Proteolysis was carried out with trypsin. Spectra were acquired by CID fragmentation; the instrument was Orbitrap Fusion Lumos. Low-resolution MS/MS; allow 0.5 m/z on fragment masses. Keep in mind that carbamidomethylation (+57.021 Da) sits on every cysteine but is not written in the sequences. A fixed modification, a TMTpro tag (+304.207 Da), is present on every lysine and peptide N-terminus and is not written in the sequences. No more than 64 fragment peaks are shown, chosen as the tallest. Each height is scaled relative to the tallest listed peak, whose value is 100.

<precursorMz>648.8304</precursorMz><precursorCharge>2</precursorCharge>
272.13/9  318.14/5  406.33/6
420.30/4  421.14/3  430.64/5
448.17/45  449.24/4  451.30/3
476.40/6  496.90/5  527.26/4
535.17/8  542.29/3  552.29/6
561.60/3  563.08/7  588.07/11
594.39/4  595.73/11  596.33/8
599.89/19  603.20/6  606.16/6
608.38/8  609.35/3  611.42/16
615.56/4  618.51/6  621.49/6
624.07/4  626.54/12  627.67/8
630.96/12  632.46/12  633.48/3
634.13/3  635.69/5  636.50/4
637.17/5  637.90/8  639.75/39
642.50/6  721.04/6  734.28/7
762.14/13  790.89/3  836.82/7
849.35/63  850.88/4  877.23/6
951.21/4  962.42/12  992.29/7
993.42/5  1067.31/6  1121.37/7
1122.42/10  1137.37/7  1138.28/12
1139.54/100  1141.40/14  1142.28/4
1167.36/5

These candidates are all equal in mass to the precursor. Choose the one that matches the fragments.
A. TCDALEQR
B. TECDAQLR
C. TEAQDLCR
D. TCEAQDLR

Option: C; peptide: TEAQDLCR. Matched b and y ions per candidate: 2 for A, 4 for B, 10 for C and 2 for D.

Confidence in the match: firm
Explained peaks:
448.17: y_3
563.08: y_4
762.14: y_6
535.17: b_2
606.16: b_3
734.28: b_4
849.35: b_5
962.42: b_6
1122.42: b_7
639.75: precursor-H2O++
449.24: y_3 M+1